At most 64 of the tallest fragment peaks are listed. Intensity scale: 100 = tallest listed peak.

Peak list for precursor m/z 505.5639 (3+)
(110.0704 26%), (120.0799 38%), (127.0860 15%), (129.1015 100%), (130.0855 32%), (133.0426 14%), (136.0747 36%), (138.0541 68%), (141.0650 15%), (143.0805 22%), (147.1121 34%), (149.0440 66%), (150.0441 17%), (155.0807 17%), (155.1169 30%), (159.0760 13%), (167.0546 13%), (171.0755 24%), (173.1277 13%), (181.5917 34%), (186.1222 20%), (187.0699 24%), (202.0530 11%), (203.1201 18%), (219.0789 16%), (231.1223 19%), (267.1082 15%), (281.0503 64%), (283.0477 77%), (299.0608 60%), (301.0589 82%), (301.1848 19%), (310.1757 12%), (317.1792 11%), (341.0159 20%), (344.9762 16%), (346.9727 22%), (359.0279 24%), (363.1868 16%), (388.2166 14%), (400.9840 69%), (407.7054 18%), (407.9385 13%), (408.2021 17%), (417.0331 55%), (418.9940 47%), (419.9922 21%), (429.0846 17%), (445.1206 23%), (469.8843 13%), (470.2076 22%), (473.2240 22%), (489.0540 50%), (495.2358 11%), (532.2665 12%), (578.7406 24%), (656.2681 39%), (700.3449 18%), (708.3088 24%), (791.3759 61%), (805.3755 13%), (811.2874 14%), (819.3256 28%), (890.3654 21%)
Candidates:
1. VMKHEAYGEC(cam)YK, probability 99%
PTMs: carbamidomethylation on C10; Chemical formula: C66H99N17O20S2; Theoretical neutral mass: 1513.6694 Da; Matched intensity: 23%; Backbone bonds with an ion: 8 of 11; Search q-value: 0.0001; Protein match: Collagen alpha-2(VI) chain (COL6A2, P12110); Location: 237-248; Species: Homo sapiens; Precursor neutral mass: 1513.670 Da; Order not fixed by the main ion series: M2-K3, H4-E5, G8-E9
Matched peaks: imm. H = 110.0704 | y1-H2O = 129.1015 | y1-NH3 = 130.0855 | imm. C(cam) = 133.0426 | imm. Y = 136.0747 | y1 = 147.1121 | a2 = 203.1201 | y2 = 310.1757 | y3 = 470.2076 | y9 2+ = 578.7406 | y5 = 656.2681 | y11 2+ = 708.3088 | y6 = 819.3256 | y7 = 890.3654

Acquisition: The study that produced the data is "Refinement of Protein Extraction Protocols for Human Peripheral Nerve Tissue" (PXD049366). Organism(s): Homo sapiens. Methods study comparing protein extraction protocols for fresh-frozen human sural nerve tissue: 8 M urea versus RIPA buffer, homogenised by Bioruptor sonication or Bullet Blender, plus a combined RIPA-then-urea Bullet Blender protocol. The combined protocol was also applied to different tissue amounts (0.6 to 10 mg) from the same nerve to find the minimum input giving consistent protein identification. Sample conditions: material: sural nerve tissue, fresh frozen; extract: RIPA buffer then 8 M urea, Bullet Blender; dose: 600 µg tissue. The proteins were cleaved with trypsin. These are HCD spectra acquired on Orbitrap Eclipse.